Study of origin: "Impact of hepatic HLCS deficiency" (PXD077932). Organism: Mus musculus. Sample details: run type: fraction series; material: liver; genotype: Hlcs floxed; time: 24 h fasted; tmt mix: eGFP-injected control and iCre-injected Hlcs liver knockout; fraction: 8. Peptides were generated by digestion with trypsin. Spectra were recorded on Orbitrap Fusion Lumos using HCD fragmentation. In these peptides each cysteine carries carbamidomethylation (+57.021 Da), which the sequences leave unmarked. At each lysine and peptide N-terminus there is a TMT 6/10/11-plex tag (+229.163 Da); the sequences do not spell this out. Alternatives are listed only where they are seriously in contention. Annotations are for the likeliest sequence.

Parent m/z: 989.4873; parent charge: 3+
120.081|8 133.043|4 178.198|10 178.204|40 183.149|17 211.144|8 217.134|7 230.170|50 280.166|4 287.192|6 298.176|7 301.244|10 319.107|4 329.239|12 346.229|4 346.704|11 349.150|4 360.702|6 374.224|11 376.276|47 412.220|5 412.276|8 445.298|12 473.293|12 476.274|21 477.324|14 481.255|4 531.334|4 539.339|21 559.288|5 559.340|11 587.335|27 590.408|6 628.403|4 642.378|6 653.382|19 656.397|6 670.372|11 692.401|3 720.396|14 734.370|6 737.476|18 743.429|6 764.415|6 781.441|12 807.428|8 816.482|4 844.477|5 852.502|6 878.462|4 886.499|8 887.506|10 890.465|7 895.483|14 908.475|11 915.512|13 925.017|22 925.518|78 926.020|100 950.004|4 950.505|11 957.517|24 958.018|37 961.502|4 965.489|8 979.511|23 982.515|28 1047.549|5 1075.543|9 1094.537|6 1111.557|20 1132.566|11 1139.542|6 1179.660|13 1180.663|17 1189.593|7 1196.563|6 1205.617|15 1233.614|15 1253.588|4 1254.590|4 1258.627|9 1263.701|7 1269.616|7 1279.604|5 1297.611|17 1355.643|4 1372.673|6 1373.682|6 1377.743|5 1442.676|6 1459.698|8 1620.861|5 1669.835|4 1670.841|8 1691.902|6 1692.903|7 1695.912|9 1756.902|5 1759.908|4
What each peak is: 376.276: y1, 539.339: y2, 653.382: y3, 781.441: y4, 895.483: y5, 982.515: y6, 1111.557: y7, 1258.627: y8, 1372.673: y9, 1459.698: y10, 1669.835: y12, 329.239: b1, 476.274: b2, 720.396: b4, 807.428: b5, 908.475: b6, 979.511: b7, 1139.542: b8, 1196.563: b9, 1297.611: b10, 764.415: y4-NH3, 878.462: y5-NH3, 965.489: y6-NH3, 1094.537: y7-NH3, 1355.643: y9-NH3, 1442.676: y10-NH3, 412.276: b2-CH4SO, 656.397: b4-CH4SO, 743.429: b5-CH4SO, 844.477: b6-CH4SO, 890.465: b6-H2O, 915.512: b7-CH4SO, 961.502: b7-H2O, 1075.543: b8-CH4SO, 1132.566: b9-CH4SO, 1233.614: b10-CH4SO, 1279.604: b10-H2O, 301.244: a1, 692.401: a4, 1269.616: a10, 280.166: internal PLS-H2O, 298.176: internal PLS, 319.107: internal CGT, 349.150: internal SNF, 412.220: internal PLSN, 559.288: internal PLSNF, 120.081: imm(F), 133.043: imm(C(cam)), 230.170: tag ion, 1373.682: y9 iso1, 1670.841: y12 iso1
Likeliest peptide: VM(ox)PFSTACGTPLSNFESNQNYK [99%]
Modifications: oxidation on M2; Formula: C124[13C]8H202N30[15N]2O41S2; Taxon: Mus musculus; Residues whose order the peaks leave open: P3-F4, P11-L12